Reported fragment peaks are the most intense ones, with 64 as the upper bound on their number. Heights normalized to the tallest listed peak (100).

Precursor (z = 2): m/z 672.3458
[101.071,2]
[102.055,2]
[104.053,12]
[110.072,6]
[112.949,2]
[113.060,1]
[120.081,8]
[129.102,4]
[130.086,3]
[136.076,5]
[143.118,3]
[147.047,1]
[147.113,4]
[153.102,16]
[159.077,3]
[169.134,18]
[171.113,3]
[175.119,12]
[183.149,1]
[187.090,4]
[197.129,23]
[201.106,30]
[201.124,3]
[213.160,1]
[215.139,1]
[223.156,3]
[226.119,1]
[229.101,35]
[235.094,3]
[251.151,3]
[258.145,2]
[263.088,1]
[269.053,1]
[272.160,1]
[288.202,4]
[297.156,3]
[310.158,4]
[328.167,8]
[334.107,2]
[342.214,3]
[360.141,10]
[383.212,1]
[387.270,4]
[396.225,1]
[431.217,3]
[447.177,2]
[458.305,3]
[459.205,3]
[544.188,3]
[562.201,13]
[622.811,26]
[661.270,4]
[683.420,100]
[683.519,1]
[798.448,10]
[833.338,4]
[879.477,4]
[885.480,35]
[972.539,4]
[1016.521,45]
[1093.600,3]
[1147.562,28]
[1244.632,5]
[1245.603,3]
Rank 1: VPMMSDPQAVLR (prob. 99%)
Precursor mass error: +2.5 ppm; Share of listed intensity explained: 82%; Backbone bonds with an ion: 10 of 11; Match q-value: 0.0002; Source protein: Pigment epithelium-derived factor (SERPINF1, Q95121); Protein positions: 239-250; Species: Bos taurus; Order taken from the database: P7-Q8
Peak annotations:
[101.071,2] = imm(Q)
[102.055,2] = ?
[104.053,12] = imm(M)
[110.072,6] = ?
[112.949,2] = ?
[113.060,1] = ?
[120.081,8] = ?
[129.102,4] = ?
[130.086,3] = ?
[136.076,5] = ?
[143.118,3] = AV-28 internal
[147.047,1] = ?
[147.113,4] = ?
[153.102,16] = ?
[159.077,3] = ?
[169.134,18] = a2
[171.113,3] = AV internal
[175.119,12] = y1
[183.149,1] = ?
[187.090,4] = ?
[197.129,23] = b2
[201.106,30] = PM-28 internal
[201.124,3] = ?
[213.160,1] = VL internal
[215.139,1] = ?
[223.156,3] = ?
[226.119,1] = PQ internal
[229.101,35] = PM internal
[235.094,3] = MM-28 internal
[251.151,3] = ?
[258.145,2] = ?
[263.088,1] = MM internal
[269.053,1] = ?
[272.160,1] = ?
[288.202,4] = y2
[297.156,3] = PQA internal
[310.158,4] = b3-18
[328.167,8] = b3
[334.107,2] = MSD internal
[342.214,3] = y6^2
[360.141,10] = PMM internal
[383.212,1] = ?
[387.270,4] = y3
[396.225,1] = PQAV internal
[431.217,3] = a4
[447.177,2] = PMMS internal
[458.305,3] = y4
[459.205,3] = b4
[544.188,3] = ?
[562.201,13] = PMMSD internal
[622.811,26] = y11^2
[661.270,4] = b6
[683.420,100] = y6
[683.519,1] = ?
[798.448,10] = y7
[833.338,4] = ?
[879.477,4] = ?
[885.480,35] = y8
[972.539,4] = ?
[1016.521,45] = y9
[1093.600,3] = ?
[1147.562,28] = y10
[1244.632,5] = ?
[1245.603,3] = ?

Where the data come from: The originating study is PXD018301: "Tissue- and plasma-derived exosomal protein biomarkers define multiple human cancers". The study covers Homo sapiens and Mus musculus. Recorded for this sample: strain: AsPC-1 (pancreatic cancer cell line); material: exosomes from cell culture supernatant; extract: sequential ultracentrifugation, tryptic digest. Cleavage enzyme: trypsin. Fragmentation technique: HCD.